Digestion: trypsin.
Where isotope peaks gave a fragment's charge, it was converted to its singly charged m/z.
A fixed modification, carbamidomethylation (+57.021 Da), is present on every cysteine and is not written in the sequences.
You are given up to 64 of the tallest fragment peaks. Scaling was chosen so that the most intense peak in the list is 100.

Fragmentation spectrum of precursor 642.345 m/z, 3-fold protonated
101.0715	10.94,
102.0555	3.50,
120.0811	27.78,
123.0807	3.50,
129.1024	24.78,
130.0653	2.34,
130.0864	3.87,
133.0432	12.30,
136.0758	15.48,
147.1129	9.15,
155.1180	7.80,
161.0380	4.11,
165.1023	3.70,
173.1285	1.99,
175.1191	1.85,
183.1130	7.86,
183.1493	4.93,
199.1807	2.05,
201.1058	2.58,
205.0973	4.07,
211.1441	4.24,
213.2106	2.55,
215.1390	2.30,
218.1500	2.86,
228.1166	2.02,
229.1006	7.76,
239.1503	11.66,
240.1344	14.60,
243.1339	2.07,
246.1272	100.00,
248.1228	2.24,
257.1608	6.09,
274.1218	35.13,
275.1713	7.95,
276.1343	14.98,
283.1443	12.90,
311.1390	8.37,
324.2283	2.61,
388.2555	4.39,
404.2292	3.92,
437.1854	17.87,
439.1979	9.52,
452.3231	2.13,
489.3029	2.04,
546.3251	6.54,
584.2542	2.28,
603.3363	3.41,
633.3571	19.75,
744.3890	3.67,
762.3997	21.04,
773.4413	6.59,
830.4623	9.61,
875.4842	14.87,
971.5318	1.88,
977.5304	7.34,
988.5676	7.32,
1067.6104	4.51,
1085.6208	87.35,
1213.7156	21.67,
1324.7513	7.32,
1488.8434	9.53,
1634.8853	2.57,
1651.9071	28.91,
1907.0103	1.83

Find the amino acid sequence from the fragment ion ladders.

The precursor at m/z 642.345 with charge 3+ has a neutral mass of 1924.013 Da.

Start at 19.018 (water plus a proton) and follow the y series from the C-terminus:
y1 147.1129: +128.0951 = K
y2 218.1500: +71.0371 = A
y3 275.1713: +57.0213 = G
y4 388.2555: +113.0842 = L/I
y5 489.3029: +101.0474 = T
y6 546.3251: +57.0222 = G
y7 633.3571: +87.0320 = S
y8 762.3997: +129.0426 = E
y9 875.4842: +113.0845 = L/I
y10 988.5676: +113.0834 = L/I
y11 1085.6208: +97.0532 = P
y12 1213.7156: +128.0948 = K
y14 1488.8434: +275.1278 = possibly F + Q, or K + M(+15.99)
y15 1651.9071: +163.0637 = Y
The whole peptide (MH+) lies 273.11 above the last y ion, matching possibly C(+57.02) + L/I, or S + W

b series read N-terminus first; origin at a proton (1.007):
b2 274.1218: +273.1145 = possibly C(+57.02) + L/I, or S + W
b3 437.1854: +163.0636 = Y
b4 584.2542: +147.0688 = F

Given the precursor mass, the b ion at 584.2542 and the y ion at 1213.7156 break bonds that are 128.06 apart: Q

Combined: <gap 273.1145>YFQKPLLESGTLGAK. These steps give only the mass of each gap. Any L could be I.

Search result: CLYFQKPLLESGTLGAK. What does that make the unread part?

C[Carbamidomethyl]L weighs 273.115, for the gap of 273.1145.
Its calculated mass is 1924.013 Da, and the precursor gives 1924.013.

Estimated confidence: 99%
Peak assignments:
- 147.1129: y(1)
- 218.1500: y(2)
- 275.1713: y(3)
- 388.2555: y(4)
- 489.3029: y(5)
- 546.3251: y(6)
- 633.3571: y(7)
- 762.3997: y(8)
- 875.4842: y(9)
- 988.5676: y(10)
- 1085.6208: y(11)
- 1213.7156: y(12)
- 1488.8434: y(14)
- 1651.9071: y(15)
- 274.1218: b(2)
- 437.1854: b(3)
- 584.2542: b(4)
- 129.1024: y(1)-H2O
- 130.0864: y(1)-NH3
- 257.1608: y(3)-H2O
- 744.3890: y(8)-H2O
- 1067.6104: y(11)-H2O
- 1324.7513: y(13)-NH3
- 1634.8853: y(15)-NH3
- 133.0432: a(1)
- 246.1272: a(2)
- 183.1493: internal PL-CO
- 211.1441: internal PL
- 215.1390: internal TL
- 243.1339: internal LE
- 276.1343: internal FQ
- 283.1443: internal YF-CO
- 311.1390: internal YF
- 324.2283: internal PLL
- 404.2292: internal FQK
- 439.1979: internal YFQ
- 452.3231: internal KPLL
- 101.0715: Imm-Q
- 102.0555: Imm-E
- 120.0811: Imm-F
- 136.0758: Imm-Y